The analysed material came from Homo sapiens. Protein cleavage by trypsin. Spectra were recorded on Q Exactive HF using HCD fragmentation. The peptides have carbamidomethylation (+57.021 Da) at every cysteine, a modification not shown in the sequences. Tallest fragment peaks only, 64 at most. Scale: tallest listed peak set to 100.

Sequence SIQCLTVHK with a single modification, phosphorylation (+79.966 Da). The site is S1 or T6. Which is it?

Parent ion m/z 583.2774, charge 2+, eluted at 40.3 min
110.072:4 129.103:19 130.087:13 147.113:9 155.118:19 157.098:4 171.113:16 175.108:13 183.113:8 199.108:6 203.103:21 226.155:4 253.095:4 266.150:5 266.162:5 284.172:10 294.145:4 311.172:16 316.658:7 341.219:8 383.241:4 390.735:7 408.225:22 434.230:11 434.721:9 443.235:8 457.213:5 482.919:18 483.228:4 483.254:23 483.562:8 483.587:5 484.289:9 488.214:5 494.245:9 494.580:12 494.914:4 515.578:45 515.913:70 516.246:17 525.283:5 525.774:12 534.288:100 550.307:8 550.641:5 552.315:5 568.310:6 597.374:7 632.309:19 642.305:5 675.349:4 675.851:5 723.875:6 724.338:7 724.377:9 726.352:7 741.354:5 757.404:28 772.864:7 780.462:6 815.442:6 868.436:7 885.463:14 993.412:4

S(+79.97)IQCLTVHK, with S1 as the site. y4 at 484.289, y6 at 757.404 and y7 at 885.463 will fit S1 but will not fit T6.

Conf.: 0.99
Fragment matches: y1 = 147.113 | y2 = 284.172 | y3 = 383.241 | y4 = 484.289 | y5 = 597.374 | y6 = 757.404 | y7 = 885.463 | y7++ = 443.235 | y1-H2O = 129.103 | y1-NH3 = 130.087 | y2-H2O = 266.162 | y7-NH3 = 868.436 | y7-H2O++ = 434.230 | y7-NH3++ = 434.721 | b2-H3PO4 = 183.113 | b3-H3PO4 = 311.172 | a2 = 253.095 | prec-H3PO4++ = 534.288 | immonium H = 110.072